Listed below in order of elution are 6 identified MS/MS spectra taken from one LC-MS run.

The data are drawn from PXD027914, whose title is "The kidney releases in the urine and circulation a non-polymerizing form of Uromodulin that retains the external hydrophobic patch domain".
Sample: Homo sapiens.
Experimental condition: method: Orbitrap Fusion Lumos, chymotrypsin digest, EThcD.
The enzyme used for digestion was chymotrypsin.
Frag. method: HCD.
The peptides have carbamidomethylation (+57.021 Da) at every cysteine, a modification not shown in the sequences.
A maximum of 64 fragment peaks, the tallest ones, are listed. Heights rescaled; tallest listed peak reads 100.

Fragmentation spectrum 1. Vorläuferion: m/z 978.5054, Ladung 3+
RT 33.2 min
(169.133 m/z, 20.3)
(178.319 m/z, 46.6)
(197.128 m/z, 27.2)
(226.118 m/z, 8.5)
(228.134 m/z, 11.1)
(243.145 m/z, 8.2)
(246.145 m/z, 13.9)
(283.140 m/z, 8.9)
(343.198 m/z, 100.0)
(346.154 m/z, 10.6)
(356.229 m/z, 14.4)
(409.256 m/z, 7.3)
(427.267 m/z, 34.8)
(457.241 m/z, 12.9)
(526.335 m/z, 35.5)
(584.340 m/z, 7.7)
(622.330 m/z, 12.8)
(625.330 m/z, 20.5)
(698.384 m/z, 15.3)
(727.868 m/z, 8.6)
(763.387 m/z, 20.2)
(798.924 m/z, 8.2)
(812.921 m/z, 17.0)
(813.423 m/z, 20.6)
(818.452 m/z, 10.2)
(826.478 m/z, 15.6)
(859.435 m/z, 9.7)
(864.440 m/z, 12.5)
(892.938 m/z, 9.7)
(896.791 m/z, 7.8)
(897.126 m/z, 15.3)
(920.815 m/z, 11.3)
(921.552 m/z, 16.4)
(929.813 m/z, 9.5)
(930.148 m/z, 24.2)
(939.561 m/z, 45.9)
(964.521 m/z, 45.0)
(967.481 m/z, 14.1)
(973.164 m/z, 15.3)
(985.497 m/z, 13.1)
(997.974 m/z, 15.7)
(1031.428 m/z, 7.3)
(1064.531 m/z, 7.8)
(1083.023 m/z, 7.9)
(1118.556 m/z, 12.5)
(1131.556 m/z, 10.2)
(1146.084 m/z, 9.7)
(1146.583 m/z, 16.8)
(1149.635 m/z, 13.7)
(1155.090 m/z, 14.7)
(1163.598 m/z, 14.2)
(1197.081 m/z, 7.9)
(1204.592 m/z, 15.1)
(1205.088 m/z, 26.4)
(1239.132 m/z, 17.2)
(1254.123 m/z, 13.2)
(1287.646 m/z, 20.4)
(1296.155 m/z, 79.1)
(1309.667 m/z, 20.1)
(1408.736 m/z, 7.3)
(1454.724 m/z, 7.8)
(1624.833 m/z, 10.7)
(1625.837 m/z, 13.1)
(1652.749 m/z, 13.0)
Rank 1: INKAVGDKLPECEAVCGKPKNPANPVQ, 0.99
PTMs: only the fixed ones | Error: +1.5 ppm | Bonds covered: 16 of 26 | Observed mass: 2932.494 Da | Peptide ends: one end was not made by the enzyme
Ions assigned: 169.133 internal PV-CO, 197.128 internal PV, 228.134 b2, 243.145 internal NK, 246.145 y2, 283.140 internal NPA, 343.198 y3, 346.154 internal CGK, 356.229 b3, 409.256 b4-H2O, 427.267 b4, 457.241 y4, 526.335 b5, 622.330 internal PKNPAN, 625.330 y6, 698.384 b7, 727.868 b13²⁺, 763.387 b14²⁺, 812.921 b15²⁺, 813.423 b15²⁺ isotope, 826.478 b8, 892.938 b16²⁺, 921.552 b9-H2O, 939.561 b9, 964.521 y9, 985.497 b18²⁺, 997.974 y18²⁺, 1118.556 y20²⁺, 1146.084 b21-H2O²⁺, 1146.583 b21-NH3²⁺, 1149.635 y11, 1155.090 b21²⁺, 1204.592 y22²⁺, 1205.088 y22²⁺ isotope, 1239.132 b23²⁺, 1254.123 y23²⁺, 1287.646 b24-NH3²⁺, 1296.155 b24²⁺, 1309.667 y12, 1408.736 y13, 1454.724 b13, 1624.833 b15, 1625.837 b15 isotope

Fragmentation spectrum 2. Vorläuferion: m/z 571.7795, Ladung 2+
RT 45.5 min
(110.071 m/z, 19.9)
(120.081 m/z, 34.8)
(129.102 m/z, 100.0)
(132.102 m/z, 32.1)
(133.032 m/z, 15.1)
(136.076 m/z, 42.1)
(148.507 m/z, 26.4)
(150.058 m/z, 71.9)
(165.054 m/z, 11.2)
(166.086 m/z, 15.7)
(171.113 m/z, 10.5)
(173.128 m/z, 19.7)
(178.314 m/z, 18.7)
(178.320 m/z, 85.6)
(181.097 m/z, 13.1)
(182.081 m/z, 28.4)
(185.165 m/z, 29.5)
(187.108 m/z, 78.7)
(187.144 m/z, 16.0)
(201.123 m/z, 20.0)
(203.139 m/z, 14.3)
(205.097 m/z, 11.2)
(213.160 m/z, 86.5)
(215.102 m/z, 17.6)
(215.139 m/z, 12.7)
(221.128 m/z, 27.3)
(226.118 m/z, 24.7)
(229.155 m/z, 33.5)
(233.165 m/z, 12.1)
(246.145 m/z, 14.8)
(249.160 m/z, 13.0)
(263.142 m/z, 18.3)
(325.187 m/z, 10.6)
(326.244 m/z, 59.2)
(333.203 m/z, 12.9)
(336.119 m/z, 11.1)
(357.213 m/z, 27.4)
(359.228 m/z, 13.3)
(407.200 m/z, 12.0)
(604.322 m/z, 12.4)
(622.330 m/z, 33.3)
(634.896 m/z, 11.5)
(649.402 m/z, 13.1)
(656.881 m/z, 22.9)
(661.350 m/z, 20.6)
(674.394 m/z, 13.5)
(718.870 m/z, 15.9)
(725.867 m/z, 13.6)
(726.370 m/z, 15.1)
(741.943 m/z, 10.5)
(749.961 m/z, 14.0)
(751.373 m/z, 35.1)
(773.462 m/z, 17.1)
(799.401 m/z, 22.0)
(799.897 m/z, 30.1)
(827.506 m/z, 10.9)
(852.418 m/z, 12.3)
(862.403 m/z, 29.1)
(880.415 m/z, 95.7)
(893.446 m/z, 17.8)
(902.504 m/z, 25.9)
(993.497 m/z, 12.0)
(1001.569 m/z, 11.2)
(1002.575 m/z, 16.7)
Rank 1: LGHTNVEELM, 0.99
PTMs: none | Error: +0.6 ppm | Bonds covered: 5 of 9 | From protein: Complement C1r subcomponent (C1R, P00736) | Taxon: Homo sapiens | Observed mass: 1141.544 Da | Peptide ends: one end was not made by the enzyme
Ions assigned: 110.071 imm H, 150.058 y1, 171.113 b2, 263.142 y2, 604.322 b6-H2O, 622.330 b6, 751.373 b7, 852.418 a8, 862.403 b8-H2O, 880.415 b8, 993.497 b9

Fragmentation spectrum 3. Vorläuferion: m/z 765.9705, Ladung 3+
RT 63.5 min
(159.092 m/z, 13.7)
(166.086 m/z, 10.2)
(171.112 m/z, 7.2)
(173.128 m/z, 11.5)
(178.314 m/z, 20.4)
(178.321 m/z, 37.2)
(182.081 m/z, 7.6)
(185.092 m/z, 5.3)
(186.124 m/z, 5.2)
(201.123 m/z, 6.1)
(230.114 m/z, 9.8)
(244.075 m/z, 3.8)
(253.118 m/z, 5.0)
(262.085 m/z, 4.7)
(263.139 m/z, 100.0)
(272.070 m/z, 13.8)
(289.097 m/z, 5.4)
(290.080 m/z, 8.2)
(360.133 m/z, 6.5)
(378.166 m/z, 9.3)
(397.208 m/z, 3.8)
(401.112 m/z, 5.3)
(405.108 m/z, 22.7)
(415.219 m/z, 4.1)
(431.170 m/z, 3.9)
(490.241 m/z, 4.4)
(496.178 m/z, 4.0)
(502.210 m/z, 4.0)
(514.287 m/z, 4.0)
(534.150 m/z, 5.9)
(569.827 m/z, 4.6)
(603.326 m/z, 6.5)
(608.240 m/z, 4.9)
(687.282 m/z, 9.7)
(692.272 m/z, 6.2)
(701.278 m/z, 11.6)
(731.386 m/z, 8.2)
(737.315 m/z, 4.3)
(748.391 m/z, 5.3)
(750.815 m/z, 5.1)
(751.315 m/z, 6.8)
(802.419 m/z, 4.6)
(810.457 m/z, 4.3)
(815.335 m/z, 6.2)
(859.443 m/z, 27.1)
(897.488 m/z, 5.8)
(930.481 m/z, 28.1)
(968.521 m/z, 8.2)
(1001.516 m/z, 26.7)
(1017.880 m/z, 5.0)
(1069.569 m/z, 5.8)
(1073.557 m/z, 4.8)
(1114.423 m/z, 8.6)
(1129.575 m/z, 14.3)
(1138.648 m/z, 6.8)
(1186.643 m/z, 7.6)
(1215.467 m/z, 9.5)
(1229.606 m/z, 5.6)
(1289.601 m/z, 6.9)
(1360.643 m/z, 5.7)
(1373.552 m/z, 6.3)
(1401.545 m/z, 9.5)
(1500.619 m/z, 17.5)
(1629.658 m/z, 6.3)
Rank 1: KNTCNHDEDTWVECEDPF, 0.90
PTMs: only the fixed ones | Error: +2.3 ppm | Bonds covered: 8 of 17 | From protein: CD5 antigen-like (CD5L, O43866) | Taxon: Homo sapiens | Observed mass: 2294.890 Da | Peptide ends: one end was not made by the enzyme
Ions assigned: 159.092 imm W, 166.086 y1, 263.139 y2, 378.166 y3, 405.108 internal CED, 496.178 internal NHDE, 534.150 internal ECED, 608.240 b10²⁺, 692.272 b11-H2O²⁺, 701.278 b11²⁺, 737.315 b6-H2O, 750.815 b12²⁺, 751.315 b12²⁺ isotope, 815.335 b13²⁺, 1114.423 b9, 1215.467 b10, 1373.552 a11, 1401.545 b11, 1500.619 b12, 1629.658 b13

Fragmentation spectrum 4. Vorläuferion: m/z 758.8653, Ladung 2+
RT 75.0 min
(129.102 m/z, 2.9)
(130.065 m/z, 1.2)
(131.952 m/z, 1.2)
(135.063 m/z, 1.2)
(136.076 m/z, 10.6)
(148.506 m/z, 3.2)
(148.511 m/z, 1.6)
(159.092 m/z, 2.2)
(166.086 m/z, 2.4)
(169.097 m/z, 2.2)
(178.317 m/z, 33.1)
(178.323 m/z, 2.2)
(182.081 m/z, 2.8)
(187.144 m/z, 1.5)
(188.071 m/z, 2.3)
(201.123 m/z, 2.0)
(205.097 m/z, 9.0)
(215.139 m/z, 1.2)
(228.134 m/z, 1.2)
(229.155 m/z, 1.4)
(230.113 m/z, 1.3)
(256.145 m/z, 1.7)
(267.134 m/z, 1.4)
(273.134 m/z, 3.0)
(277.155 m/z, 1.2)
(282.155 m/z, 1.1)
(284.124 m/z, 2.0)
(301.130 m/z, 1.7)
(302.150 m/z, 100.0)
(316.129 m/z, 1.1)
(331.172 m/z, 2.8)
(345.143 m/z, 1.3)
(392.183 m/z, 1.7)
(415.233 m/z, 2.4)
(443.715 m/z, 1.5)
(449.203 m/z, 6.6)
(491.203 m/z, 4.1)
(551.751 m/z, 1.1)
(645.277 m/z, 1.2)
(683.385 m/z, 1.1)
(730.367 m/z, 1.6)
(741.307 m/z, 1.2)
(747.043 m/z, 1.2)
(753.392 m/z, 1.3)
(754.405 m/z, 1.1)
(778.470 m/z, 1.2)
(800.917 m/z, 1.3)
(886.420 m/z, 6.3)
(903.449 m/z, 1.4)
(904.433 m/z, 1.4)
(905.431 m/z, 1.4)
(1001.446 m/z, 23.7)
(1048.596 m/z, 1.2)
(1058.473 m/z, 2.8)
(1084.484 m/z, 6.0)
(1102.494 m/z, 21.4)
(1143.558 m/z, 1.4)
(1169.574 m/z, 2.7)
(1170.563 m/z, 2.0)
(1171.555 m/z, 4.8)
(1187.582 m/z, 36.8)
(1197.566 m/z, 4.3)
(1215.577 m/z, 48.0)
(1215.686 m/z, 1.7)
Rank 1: SSRCPGLQN(+0.98)TIPW, 0.99
PTMs: deamidation on N9 | Error: +1.3 ppm | Bonds covered: 8 of 12 | From protein: IgGFc-binding protein (FCGBP, Q9Y6R7) | Taxon: Homo sapiens | Observed mass: 1515.716 Da
Ions assigned: 159.092 imm W, 187.144 internal TI-CO, 205.097 y1, 215.139 internal TI, 302.150 y2, 331.172 b3, 345.143 internal QN(+0.98)T, 415.233 y3, 443.715 b8²⁺, 491.203 b4, 551.751 b10²⁺, 645.277 b6, 886.420 b8, 1001.446 b9, 1084.484 b10-H2O, 1102.494 b10, 1187.582 a11, 1197.566 b11-H2O, 1215.577 b11

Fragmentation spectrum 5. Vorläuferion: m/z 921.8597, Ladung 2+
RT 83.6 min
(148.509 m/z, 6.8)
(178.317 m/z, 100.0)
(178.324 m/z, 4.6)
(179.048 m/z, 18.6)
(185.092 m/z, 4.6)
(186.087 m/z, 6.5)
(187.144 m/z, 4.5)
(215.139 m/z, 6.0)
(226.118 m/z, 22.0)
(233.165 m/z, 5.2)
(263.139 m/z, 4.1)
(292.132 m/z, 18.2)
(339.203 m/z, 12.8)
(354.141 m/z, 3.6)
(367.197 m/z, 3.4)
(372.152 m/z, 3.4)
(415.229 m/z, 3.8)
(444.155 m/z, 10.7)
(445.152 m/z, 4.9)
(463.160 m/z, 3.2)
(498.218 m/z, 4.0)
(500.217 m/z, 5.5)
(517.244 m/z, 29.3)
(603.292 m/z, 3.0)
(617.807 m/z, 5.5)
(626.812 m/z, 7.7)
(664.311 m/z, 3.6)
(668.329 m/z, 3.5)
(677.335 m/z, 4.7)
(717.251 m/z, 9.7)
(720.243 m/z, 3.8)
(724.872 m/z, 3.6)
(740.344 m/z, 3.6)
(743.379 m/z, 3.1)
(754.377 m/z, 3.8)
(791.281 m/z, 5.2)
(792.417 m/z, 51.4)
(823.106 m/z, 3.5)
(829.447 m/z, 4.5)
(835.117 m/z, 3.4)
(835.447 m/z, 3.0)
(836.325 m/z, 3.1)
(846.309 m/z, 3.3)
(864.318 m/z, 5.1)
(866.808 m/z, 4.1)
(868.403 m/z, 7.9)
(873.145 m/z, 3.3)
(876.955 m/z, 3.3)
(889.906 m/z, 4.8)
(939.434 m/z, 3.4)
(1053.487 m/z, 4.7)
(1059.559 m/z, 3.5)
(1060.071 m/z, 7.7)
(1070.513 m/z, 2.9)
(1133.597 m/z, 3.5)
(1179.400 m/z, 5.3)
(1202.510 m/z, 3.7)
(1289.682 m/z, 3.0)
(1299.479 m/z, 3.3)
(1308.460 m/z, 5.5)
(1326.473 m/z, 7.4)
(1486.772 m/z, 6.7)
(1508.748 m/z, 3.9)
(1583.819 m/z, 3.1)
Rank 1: SGSCAPCADGTDFPQLC, 0.90
PTMs: only the fixed ones | Error: +1.6 ppm | Bonds covered: 7 of 16 | From protein: Serotransferrin (TF, P02787) | Taxon: Homo sapiens | Observed mass: 1841.705 Da | Peptide ends: one end was not made by the enzyme
Ions assigned: 179.048 y1, 292.132 y2, 339.203 internal PQL, 444.155 internal PCAD, 445.152 b5-H2O, 463.160 b5, 500.217 y4-NH3, 517.244 y4, 664.311 y5, 720.243 b7, 791.281 b8, 1179.400 b12, 1308.460 b13-H2O, 1326.473 b13

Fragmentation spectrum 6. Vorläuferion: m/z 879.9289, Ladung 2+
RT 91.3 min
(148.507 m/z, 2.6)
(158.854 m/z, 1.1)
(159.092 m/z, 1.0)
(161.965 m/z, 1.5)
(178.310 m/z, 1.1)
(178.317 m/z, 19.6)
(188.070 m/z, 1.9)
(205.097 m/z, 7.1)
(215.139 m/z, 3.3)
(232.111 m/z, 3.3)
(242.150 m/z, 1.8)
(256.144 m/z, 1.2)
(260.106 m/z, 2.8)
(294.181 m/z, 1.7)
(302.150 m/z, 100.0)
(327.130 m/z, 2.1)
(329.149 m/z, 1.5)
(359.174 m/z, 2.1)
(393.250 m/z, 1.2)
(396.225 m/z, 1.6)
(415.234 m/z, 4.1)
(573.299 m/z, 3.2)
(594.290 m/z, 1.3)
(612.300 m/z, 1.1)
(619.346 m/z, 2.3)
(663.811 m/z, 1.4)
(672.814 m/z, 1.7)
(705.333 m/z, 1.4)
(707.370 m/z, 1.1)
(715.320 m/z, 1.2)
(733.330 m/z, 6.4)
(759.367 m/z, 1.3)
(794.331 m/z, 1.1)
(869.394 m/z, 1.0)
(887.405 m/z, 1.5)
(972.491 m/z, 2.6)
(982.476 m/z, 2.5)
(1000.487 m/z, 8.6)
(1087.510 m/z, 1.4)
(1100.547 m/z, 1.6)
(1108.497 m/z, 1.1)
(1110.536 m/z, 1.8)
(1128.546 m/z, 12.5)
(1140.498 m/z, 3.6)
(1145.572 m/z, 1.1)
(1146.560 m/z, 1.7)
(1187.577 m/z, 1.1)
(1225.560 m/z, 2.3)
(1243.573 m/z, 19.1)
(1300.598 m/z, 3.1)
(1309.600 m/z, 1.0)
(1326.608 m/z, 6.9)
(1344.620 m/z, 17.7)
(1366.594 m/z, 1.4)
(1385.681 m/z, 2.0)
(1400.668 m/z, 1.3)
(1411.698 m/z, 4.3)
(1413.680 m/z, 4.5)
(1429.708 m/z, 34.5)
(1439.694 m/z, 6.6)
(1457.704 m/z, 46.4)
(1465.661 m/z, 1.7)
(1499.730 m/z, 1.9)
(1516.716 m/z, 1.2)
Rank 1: ELSSRCPGLQN(+0.98)TIPW, 0.99
PTMs: deamidation on N11 | Error: +1.5 ppm | Bonds covered: 10 of 14 | From protein: IgGFc-binding protein (FCGBP, Q9Y6R7) | Taxon: Homo sapiens | Observed mass: 1757.843 Da
Ions assigned: 159.092 imm W, 205.097 y1, 215.139 a2, 242.150 internal LQ, 302.150 y2, 396.225 internal PGLQ, 415.234 y3, 573.299 b5, 612.300 internal PGLQN(+0.98)T, 663.811 b12-H2O²⁺, 672.814 b12²⁺, 705.333 a6, 715.320 b6-H2O, 733.330 b6, 759.367 y6, 869.394 b8-H2O, 887.405 b8, 972.491 a9, 982.476 b9-H2O, 1000.487 b9, 1100.547 a10, 1110.536 b10-H2O, 1128.546 b10, 1225.560 b11-H2O, 1243.573 b11, 1326.608 b12-H2O, 1344.620 b12, 1429.708 a13, 1439.694 b13-H2O, 1457.704 b13, 1516.716 y13